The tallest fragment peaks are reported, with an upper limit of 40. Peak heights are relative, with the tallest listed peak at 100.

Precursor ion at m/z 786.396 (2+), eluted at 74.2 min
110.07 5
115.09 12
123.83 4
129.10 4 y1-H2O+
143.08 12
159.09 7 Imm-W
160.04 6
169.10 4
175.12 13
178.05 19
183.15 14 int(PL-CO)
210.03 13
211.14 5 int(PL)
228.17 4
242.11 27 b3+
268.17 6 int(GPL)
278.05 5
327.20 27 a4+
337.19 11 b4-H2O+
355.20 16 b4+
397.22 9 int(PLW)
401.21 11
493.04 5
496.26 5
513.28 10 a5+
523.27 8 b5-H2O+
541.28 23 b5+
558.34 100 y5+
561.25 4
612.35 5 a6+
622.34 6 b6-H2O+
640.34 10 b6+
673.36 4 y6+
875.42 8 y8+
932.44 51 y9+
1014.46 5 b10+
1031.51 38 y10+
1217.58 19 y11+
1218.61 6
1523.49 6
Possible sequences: {"SGPLWVGSDDPRASK": "99%"}
Mods: none | Molecular formula: C68H106N20O23 | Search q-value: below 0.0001

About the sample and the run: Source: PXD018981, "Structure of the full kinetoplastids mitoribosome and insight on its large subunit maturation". Species in the dataset: Leishmania tarentolae and Trypanosoma cruzi cruzi. Digestion: trypsin. Fragmentation: HCD; instrument: Q Exactive.